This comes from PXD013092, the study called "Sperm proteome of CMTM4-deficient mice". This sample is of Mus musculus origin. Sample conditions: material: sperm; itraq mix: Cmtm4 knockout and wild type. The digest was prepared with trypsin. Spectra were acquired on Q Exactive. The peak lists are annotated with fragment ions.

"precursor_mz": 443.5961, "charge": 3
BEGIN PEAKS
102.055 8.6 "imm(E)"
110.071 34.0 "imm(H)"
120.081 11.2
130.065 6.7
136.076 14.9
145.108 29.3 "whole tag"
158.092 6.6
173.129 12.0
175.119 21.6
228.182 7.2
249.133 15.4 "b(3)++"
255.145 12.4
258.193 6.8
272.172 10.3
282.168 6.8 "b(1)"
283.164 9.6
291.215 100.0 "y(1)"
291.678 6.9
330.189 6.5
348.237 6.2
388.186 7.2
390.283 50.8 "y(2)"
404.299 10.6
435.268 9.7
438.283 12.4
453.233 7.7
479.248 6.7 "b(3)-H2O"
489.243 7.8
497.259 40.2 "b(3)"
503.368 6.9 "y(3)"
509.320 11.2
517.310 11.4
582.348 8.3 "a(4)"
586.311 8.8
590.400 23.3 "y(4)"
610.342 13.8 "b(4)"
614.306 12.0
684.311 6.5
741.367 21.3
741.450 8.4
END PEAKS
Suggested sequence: [+144.1021]-HTNIESLVK[+144.1021] - confident
PTMs: an iTRAQ 4-plex tag on the N-terminus and an iTRAQ 4-plex tag on K9
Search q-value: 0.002
Source protein: Protein disulfide-isomerase A3 (Pdia3, P27773)
Location: 186-194
Residues the ladder does not order: T2-N3